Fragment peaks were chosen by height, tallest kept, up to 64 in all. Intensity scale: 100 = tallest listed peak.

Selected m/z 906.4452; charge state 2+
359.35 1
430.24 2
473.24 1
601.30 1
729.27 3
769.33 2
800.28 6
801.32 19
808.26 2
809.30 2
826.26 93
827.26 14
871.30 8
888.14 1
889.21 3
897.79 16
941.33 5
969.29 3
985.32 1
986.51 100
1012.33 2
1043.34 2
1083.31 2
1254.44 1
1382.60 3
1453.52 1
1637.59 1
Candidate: (tmt)-ENQQAAN(deam)GPNQPSAR
Estimated probability: 99%
Modifications: a TMT 6/10/11-plex tag on the N-terminus and deamidation on N7; Formula: C70[13C]4H119N24[15N]O28; Precursor mass error: -0.1 ppm; Cleavages seen: 9 of 14
Fragment matches:
- y_4, 430.24
- b_4, 729.27
- y_7, 769.33
- b_5, 800.28
- y_8-H2O, 808.26
- y_8-NH3, 809.30
- y_8, 826.26
- y_8 M+1, 827.26
- b_6, 871.30
- y_9, 941.33
- b_7-NH3, 969.29
- b_7, 986.51
- y_10, 1012.33
- b_8, 1043.34
- b_10, 1254.44
- b_11, 1382.60
- y_14, 1453.52
- b_14, 1637.59

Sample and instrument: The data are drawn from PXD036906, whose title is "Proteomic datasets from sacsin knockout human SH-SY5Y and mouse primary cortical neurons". The sample was obtained from Mus musculus. Proteins were digested with trypsin. Tandem mass spectra were obtained by CID. Fragment m/z values are accurate only to about 0.5.